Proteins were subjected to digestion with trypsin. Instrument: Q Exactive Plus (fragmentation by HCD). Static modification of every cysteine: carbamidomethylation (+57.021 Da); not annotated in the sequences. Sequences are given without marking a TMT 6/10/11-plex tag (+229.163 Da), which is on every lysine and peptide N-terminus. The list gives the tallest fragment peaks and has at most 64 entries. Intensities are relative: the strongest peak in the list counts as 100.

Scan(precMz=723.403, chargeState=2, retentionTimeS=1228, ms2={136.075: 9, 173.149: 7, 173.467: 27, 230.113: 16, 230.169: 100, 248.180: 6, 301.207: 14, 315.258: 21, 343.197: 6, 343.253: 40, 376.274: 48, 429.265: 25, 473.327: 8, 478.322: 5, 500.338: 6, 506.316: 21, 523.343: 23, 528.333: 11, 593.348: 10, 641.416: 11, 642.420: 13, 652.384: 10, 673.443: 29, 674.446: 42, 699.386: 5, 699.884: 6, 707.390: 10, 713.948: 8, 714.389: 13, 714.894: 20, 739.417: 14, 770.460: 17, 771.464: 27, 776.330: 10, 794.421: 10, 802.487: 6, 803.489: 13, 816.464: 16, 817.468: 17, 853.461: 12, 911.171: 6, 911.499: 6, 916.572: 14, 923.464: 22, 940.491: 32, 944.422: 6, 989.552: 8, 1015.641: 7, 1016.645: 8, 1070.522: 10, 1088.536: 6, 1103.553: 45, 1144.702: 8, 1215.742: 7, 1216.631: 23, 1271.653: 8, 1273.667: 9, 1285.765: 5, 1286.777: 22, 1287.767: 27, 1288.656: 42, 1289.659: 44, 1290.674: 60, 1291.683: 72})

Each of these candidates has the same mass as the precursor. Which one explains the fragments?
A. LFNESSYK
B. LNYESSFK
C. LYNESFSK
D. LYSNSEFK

D fits best.

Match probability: 0.99
Ion assignments: 230.169 cleaved tag; 376.274 y1; 1103.553 y7; 343.253 b1; 940.491 y6; 523.343 y2; 923.464 b6; 315.258 a1; 506.316 b2; 714.894 p-NH3^2; 739.417 y4; 853.461 y5; 593.348 b3; 652.384 y3; 707.390 b4; 1070.522 b7; 794.421 b5; 136.075 immonium Y; 478.322 a2
Probably co-isolated: AQVLEPSLK, charge 2, m/z 721.95; its peaks: 429.265 b2; 528.333 b3; 641.416 b4; 673.443 y4; 770.460 b5; 802.487 y5